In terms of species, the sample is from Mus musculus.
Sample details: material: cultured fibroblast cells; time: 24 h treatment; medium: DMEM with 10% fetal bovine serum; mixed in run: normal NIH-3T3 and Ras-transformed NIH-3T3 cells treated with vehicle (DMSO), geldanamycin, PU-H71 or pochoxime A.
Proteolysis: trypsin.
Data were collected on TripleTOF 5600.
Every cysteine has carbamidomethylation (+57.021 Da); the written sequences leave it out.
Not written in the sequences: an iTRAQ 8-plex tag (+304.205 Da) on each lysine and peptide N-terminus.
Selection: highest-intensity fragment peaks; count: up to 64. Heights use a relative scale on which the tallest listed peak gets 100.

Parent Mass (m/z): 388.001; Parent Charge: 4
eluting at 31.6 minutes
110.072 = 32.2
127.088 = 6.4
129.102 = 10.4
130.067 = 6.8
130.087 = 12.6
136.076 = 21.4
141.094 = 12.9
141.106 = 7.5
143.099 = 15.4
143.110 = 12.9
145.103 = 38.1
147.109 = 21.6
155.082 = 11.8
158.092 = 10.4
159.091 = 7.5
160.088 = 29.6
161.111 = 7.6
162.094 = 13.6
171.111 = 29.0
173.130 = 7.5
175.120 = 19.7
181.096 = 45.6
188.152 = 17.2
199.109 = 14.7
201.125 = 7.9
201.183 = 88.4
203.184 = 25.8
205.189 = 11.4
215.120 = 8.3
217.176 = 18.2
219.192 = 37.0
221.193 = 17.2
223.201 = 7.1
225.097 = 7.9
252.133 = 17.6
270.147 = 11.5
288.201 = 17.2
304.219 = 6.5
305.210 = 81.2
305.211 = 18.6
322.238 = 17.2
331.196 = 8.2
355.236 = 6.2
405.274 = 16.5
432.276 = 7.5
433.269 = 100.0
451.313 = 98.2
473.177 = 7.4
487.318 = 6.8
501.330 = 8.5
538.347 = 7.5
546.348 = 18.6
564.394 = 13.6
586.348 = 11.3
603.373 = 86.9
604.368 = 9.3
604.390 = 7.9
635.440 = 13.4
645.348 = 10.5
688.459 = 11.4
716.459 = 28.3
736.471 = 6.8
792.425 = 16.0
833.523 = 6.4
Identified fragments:
whole tag 305.211
a1 405.274
b1 433.269
y1 451.313
b2 546.348
y2 564.394
b3-NH3 586.348
b3 603.373
y3 635.440
a4 688.459
b4 716.459
y4 736.471
y5 833.523
Possible peptides:
  QLGLPTALK, probability 0.99
Modifications: only the fixed ones
Calculated monoisotopic mass: 1547.9860 Da
Cleavages seen: 8 of 8
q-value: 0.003